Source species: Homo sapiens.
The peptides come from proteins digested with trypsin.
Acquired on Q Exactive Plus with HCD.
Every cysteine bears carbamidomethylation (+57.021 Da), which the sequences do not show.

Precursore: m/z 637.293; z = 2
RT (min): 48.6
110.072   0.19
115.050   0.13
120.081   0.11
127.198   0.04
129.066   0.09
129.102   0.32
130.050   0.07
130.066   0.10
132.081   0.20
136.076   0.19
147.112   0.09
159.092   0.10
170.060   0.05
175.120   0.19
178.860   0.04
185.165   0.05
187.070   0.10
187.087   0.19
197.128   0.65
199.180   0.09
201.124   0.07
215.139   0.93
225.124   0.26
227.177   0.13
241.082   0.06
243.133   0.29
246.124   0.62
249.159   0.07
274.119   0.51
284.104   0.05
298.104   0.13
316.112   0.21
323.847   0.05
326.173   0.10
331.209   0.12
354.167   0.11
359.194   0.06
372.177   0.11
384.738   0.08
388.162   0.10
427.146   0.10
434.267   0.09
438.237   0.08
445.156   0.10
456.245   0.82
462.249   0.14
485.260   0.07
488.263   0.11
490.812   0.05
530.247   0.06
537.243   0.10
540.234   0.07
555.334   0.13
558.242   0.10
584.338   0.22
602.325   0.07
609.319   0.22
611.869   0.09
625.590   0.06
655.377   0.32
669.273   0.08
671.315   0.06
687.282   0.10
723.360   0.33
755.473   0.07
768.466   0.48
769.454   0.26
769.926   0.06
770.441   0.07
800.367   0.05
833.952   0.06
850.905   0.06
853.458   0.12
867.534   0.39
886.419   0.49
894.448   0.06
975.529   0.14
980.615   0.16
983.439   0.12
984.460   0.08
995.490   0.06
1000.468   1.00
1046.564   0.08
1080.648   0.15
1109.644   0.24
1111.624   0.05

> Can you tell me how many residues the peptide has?
10 amino acid residues.

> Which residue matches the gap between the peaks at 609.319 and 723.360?
Difference 114.041, in line with asparagine (N) (residue mass 114.043).

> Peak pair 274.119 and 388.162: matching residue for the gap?
The gap amounts to 114.043; the matching residue is asparagine (N) at residue mass 114.043.

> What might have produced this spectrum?
1. SWNYNFMGVR (prob. 99%)

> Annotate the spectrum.
120.081 = F immonium, 136.076 = Y immonium, 159.092 = W immonium, 175.120 = y1, 246.124 = a2, 274.119 = b2, 331.209 = y3, 388.162 = b3, 462.249 = y4, 609.319 = y5, 723.360 = y6, 886.419 = y7, 983.439 = y8-NH3, 1000.468 = y8

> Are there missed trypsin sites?
Missed sites: 0.

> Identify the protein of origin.
Pre-mRNA-processing-splicing factor 8 (PRPF8, Q6P2Q9), residues 2278 to 2287.

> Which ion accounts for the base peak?
The peak at m/z 1000.468 is y8: the last 8 residues (NYNFMGVR), charge 1+.